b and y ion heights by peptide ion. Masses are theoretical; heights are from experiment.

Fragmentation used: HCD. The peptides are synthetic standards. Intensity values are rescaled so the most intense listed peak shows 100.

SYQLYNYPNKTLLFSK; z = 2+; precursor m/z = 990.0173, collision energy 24
147.113=13% <y1>
234.145=42% <y2>
251.103=19% <b2>
379.161=55% <b3>
381.213=39% <y3>
492.245=36% <b4>
494.297=16% <y4>
744.398=20% <y12++>
769.352=21% <b6>
799.914=21% <b13++>
800.940=53% <y13++>
864.970=59% <y14++>
916.965=18% <b15++>
932.415=37% <b7>
1047.620=100% <y9>
1210.683=38% <y10>
1324.726=55% <y11>
1485.737=17% <b12>
1487.789=52% <y12>
1598.821=39% <b13>
1600.873=24% <y13>
1745.890=30% <b14>

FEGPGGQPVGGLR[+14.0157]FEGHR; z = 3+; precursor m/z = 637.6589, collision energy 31
175.119=2% <y1>
277.118=17% <b2>
334.140=5% <b3>
521.781=9% <y9++>
571.315=4% <y10++>
619.841=100% <y11++>
683.871=10% <y12++>
712.381=24% <y13++>
740.892=43% <y14++>
789.418=35% <y15++>
800.399=3% <b16++>
817.929=77% <y16++>
868.929=2% <b17++>
882.450=9% <y17++>

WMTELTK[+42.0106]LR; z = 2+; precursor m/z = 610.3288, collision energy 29
175.119=4% <y1>
288.203=6% <y2>
318.127=14% <b2>
419.175=5% <b3>
458.309=8% <y3>
548.217=2% <b4>
559.356=26% <y4>
672.440=26% <y5>
801.483=22% <y6>
902.531=100% <y7>
1033.571=22% <y8>

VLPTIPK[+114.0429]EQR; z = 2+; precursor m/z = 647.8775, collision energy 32
175.119=4% <y1>
213.160=9% <b2>
303.178=5% <y2>
386.209=19% <y5++>
411.260=2% <b4>
432.220=2% <y3>
442.751=7% <y6++>
541.801=41% <y8++>
598.343=2% <y9++>
674.358=3% <y4>
771.411=100% <y5>
884.495=18% <y6>
985.543=15% <y7>
1082.595=47% <y8>

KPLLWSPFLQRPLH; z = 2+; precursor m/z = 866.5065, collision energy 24
156.077=20% <y1>
226.155=15% <b2>
339.239=26% <b3>
366.214=17% <y3>
452.323=66% <b4>
504.293=2% <y8++>
522.315=13% <y4>
638.402=70% <b5>
650.373=11% <y5>
683.903=7% <b11++>
697.391=6% <y11++>
725.434=58% <b6>
753.933=23% <y12++>
763.457=7% <y6>
788.972=42% <b13++>
802.459=100% <y13++>
910.526=6% <y7>
969.556=5% <b8>
1007.578=92% <y8>
1082.640=6% <b9>
1094.611=85% <y9>
1210.698=5% <b10>
1280.690=50% <y10>
1366.799=7% <b11>
1393.774=14% <y11>
1506.858=4% <y12>

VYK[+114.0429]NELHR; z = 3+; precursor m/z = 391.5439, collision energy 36
156.593=3% <y2++>
175.119=62% <y1>
213.135=3% <y3++>
263.139=2% <b2>
312.178=51% <y2>
425.262=38% <y3>
505.277=2% <b3>
537.278=4% <y7++>
554.305=36% <y4>
668.347=100% <y5>
910.485=11% <y6>

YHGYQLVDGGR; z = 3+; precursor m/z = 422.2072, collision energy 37
175.119=22% <y1>
232.140=4% <y2>
289.162=100% <y3>
301.130=61% <b2>
358.151=38% <b3>
404.189=83% <y4>
503.257=24% <y5>
521.214=16% <b4>
616.341=6% <y6>
649.273=21% <b5>
762.357=7% <b6>

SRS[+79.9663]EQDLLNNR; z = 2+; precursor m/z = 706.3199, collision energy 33
175.119=28% <y1>
244.140=24% <b2>
289.162=11% <y2>
403.205=20% <y3>
411.139=10% <b3>
516.289=26% <y4>
629.373=100% <y5>
668.240=9% <b5>
744.400=26% <y6>
783.267=26% <b6>
872.458=25% <y7>
896.351=13% <b7>
1001.501=27% <y8>
1009.435=7% <b8>
1123.478=4% <b9>
1168.499=5% <y9>
1237.521=3% <b10>

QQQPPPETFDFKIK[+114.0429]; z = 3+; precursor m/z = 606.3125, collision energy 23
257.124=16% <b2>
261.156=20% <y1>
374.240=11% <y2>
382.719=4% <y5++>
385.183=29% <b3>
456.253=27% <y6++>
482.236=21% <b4>
502.335=22% <y3>
506.777=28% <y7++>
579.289=22% <b5>
619.824=14% <y9++>
649.403=50% <y4>
668.351=25% <y10++>
716.877=100% <y11++>
722.349=4% <b12++>
764.430=97% <y5>
778.891=10% <b13++>
780.906=6% <y12++>
805.384=28% <b7>
906.432=26% <b8>
911.499=45% <y6>
1012.546=30% <y7>
1141.589=7% <y8>
1238.642=7% <y9>

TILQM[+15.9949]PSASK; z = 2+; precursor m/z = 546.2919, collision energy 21
147.113=4% <y1>
215.139=59% <b2>
234.145=9% <y2>
305.182=3% <y3>
328.223=14% <b3>
382.684=3% <y7++>
439.226=87% <y8++>
456.282=6% <b4>
489.267=23% <y5>
495.768=5% <y9++>
603.317=10% <b5>
636.302=20% <y6>
764.361=32% <y7>
858.439=4% <b8>
877.445=100% <y8>

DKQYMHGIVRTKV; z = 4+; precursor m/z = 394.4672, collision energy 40
118.086=26% <y1>
244.129=26% <b2>
246.181=10% <y2>
303.859=6% <y8+++>
347.229=3% <y3>
372.188=29% <b3>
386.756=10% <y7++>
410.213=3% <b10+++>
455.285=58% <y8++>
503.330=32% <y4>
520.805=6% <y9++>
535.251=16% <b4>
602.398=55% <y5>
715.482=19% <y6>
772.504=100% <y7>
909.563=13% <y8>

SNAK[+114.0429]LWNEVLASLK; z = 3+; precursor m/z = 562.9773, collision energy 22
147.113=4% <y1>
202.082=38% <b2>
260.197=3% <y2>
266.179=7% <y5++>
273.119=15% <b3>
315.713=7% <y6++>
347.229=11% <y3>
407.714=11% <b6++>
418.266=27% <y4>
437.256=17% <y8++>
464.735=16% <b7++>
515.257=22% <b4>
529.257=34% <b8++>
530.295=21% <y9++>
531.350=100% <y5>
578.791=12% <b9++>
586.837=13% <y10++>
628.341=26% <b5>
630.419=70% <y6>
635.333=4% <b10++>
707.906=40% <y11++>
743.425=73% <y12++>
759.461=42% <y7>
800.446=4% <y13++>
814.421=18% <b6>
873.504=40% <y8>
928.464=7% <b7>
1057.506=12% <b8>
1059.583=7% <y9>
1156.575=3% <b9>
1172.667=5% <y10>

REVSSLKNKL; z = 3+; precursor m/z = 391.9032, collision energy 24
132.102=31% <y1>
236.629=3% <b4++>
251.671=8% <y4++>
260.197=6% <y2>
286.151=17% <b2>
308.213=17% <y5++>
351.729=11% <y6++>
374.240=24% <y3>
385.219=39% <b3>
395.245=5% <y7++>
400.735=3% <b7++>
444.779=3% <y8++>
457.756=21% <b8++>
472.251=26% <b4>
502.335=57% <y4>
509.301=2% <y9++>
521.804=100% <b9++>
559.283=69% <b5>
615.419=17% <y5>
672.367=35% <b6>
702.451=12% <y6>
789.483=3% <y7>
800.462=25% <b7>
914.505=6% <b8>